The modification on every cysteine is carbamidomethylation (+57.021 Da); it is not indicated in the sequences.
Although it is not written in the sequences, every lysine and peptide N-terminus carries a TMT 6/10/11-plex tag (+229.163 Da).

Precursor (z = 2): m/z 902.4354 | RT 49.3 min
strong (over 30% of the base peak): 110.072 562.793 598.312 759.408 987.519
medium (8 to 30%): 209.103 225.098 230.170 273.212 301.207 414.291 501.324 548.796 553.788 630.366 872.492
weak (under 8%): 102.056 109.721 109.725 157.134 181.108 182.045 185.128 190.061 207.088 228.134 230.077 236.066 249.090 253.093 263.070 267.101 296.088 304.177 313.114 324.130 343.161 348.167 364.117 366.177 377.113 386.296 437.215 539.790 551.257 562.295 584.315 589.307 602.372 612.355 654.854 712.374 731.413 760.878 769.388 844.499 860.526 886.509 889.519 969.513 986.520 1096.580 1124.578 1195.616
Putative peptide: AISEELDHALNDM[+15.9949]T
ID confidence: 99%
Molecular formula: C72[13C]4H123N18[15N]O29S
Monoisotopic mass: 1802.8559 Da
Source protein: Tropomyosin alpha-1 chain (Tpm1, P58771)
Stretches of unproven order: N11-D12, M13-T14
Assigned peaks: y1-H2O+ (102.056), imm(H) (110.072), int AL-CO (157.134), int HA-CO (181.108), int AL (185.128), int HA (209.103), int DH-CO (225.098), int LN (228.134), int ND (230.077), tag ion (230.170), y2-H2O+ (249.090), int DH (253.093), int DM[+15.9949] (263.070), y2+ (267.101), a1+ (273.212), b1+ (301.207), int DHA (324.130), int LND (343.161), y3-H2O+ (364.117), int LDH (366.177), int NDM[+15.9949] (377.113), a2+ (386.296), b2+ (414.291), int LDHA (437.215), b3+ (501.324), b8-H2O++ (553.788), b8++ (562.793), b9-H2O++ (589.307), b9++ (598.312), a4+ (602.372), b4-H2O+ (612.355), b4+ (630.366), b10++ (654.854), a5+ (731.413), b5+ (759.408), b12-NH3++ (760.878), b12++ (769.388), a6+ (844.499), b6+ (872.492), b7-H2O+ (969.513), b7+ (987.519), a8+ (1096.580), b8+ (1124.578), b9+ (1195.616)

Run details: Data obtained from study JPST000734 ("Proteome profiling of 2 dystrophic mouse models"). Sample species: Mus musculus. Experimental condition: strain: C57BL/6 background; material: tibialis anterior muscle; health: mixed: healthy and Duchenne muscular dystrophy models; multiplexed genotypes: wild type, mdx, mdx52 (3 mice each); fraction: IEF fraction 07. Digestion of the proteins employed trypsin. Instrument: Q Exactive; fragmentation: HCD.